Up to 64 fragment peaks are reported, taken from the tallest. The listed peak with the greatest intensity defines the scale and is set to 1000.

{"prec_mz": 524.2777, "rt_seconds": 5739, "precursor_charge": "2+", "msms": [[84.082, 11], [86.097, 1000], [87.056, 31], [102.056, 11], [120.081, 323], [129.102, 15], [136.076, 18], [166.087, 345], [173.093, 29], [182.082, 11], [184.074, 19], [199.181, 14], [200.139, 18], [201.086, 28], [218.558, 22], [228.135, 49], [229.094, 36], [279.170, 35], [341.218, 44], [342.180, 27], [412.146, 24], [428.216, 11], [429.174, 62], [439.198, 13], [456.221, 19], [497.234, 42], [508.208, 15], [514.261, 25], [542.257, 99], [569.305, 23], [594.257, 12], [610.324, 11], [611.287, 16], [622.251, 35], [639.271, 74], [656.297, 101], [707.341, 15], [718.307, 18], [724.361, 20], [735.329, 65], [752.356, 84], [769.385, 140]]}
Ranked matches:
* AENNINLIF (99%)
Modified residues: none
Elemental formula: C47H74N12O15
Calculated monoisotopic mass: 1046.5397 Da
Precursor error: +1.1 ppm
Share of listed intensity explained: 86%
Cleavages seen: 6 of 8
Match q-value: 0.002
Protein match: Integrin beta-5 (ITGB5, P18084)
Organism: Homo sapiens
Measured neutral mass: 1046.541 Da
Order taken from the database: A1-E2
Peaks accounted for: 86.097 L/I immonium | 87.056 N immonium | 102.056 E immonium | 120.081 F immonium | 166.087 y1 | 173.093 a2 | 200.139 int NI-CO | 201.086 b2 | 228.135 int NI | 229.094 int NN | 279.170 y2 | 341.218 int INL | 342.180 int NNI | 412.146 b4-NH3 | 429.174 b4 | 456.221 int NNIN | 514.261 a5 | 542.257 b5 | 639.271 b6-NH3 | 656.297 b6 | 752.356 b7-NH3 | 769.385 b7

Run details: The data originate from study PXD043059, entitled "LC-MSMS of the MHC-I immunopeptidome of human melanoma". Taxonomy: Homo sapiens. Sample details: extract: MHC class I immunoprecipitated peptides. The peptides were analyzed without enzymatic digestion. The measurements were made on orbitrap.